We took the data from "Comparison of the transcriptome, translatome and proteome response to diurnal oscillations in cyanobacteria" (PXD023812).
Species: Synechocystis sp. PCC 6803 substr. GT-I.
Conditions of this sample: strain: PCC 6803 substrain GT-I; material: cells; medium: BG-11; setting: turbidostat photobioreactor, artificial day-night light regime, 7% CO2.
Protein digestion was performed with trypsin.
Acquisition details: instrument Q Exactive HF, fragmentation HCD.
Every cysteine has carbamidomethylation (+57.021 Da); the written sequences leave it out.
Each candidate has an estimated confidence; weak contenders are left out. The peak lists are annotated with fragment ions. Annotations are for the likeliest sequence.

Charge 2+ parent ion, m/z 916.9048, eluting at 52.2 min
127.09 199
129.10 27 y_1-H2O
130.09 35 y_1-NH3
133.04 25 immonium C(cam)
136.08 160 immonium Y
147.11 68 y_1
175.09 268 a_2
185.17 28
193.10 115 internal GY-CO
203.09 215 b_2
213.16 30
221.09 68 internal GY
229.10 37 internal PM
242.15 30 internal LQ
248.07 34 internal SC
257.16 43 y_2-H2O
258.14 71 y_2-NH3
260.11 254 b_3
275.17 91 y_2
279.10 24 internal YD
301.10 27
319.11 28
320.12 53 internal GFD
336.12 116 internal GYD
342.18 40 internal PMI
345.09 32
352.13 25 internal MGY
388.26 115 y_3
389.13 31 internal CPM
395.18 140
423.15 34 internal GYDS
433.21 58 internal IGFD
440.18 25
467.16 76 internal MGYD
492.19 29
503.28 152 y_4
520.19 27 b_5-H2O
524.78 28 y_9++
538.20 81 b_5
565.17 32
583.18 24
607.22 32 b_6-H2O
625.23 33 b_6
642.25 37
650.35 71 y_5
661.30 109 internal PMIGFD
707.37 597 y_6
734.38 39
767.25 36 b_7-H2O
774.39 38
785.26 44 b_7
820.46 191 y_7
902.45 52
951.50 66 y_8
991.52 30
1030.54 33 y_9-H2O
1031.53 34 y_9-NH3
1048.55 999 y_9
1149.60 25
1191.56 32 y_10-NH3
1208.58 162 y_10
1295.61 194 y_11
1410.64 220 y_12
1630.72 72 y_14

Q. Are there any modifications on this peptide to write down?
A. No, nothing to report.

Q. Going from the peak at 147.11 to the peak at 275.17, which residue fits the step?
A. The gap equals 128.06 and corresponds to glutamine (Q), which has a residue mass of 128.06.

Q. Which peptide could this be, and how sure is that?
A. AMGYDSCPMIGFDLQK - 0.99

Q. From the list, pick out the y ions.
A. y1, y2, y3, y4, y5, y6, y7, y8, y9, y10, y11, y12 and y14.

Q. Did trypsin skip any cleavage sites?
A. No.

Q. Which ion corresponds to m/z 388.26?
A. That's y_3 at m/z 388.26, in other words the last 3 residues (LQK), charge 1+.